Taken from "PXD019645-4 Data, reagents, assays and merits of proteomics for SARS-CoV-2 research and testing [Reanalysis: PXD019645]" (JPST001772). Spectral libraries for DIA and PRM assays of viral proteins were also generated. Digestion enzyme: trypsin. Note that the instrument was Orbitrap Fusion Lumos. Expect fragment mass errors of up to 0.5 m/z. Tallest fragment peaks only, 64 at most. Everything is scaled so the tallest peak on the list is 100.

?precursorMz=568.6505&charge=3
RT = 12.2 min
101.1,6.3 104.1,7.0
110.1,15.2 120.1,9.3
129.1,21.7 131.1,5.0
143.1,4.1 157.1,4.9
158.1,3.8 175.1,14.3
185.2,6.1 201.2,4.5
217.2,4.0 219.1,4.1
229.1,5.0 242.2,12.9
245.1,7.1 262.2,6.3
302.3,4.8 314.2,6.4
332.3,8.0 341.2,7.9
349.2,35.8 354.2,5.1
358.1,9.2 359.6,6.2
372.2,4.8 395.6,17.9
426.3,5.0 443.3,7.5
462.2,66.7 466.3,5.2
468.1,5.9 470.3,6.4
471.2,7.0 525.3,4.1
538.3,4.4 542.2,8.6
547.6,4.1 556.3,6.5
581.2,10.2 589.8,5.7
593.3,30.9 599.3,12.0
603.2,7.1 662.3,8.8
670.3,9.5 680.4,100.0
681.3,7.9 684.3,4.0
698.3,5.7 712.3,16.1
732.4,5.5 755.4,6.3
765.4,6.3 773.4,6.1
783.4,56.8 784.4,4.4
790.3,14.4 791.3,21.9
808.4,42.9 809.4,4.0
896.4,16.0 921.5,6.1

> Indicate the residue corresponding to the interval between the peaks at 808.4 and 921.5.
The gap comes to 113.1. The residue that fits is leucine or isoleucine (L/I), residue mass 113.1.

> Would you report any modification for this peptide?
No, nothing to report.

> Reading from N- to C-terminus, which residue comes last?
R = arginine.

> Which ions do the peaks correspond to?
Imm-M at 104.1, y1 at 175.1, b2 at 242.2, y2-NH3 at 245.1, y2 at 262.2, b3 at 341.2, y3 at 349.2, y7-H2O²⁺ at 395.6, y4 at 462.2, b4 at 470.3, b10²⁺ at 556.3, b5-H2O at 581.2, y5 at 593.3, b5 at 599.3, y6-H2O at 662.3, y6 at 680.4, y6 iso1 at 681.3, b6 at 712.3, b7 at 783.4, b7 iso1 at 784.4, y7-H2O at 790.3, y7-NH3 at 791.3, y7 at 808.4, y7 iso1 at 809.4, b8 at 896.4, y8 at 921.5

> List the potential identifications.
LKVEELALQSMISSR
Confidence in the match: 99%
Runners-up: none close

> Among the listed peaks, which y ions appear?
y1, y2, y3, y4, y5, y6, y7 and y8.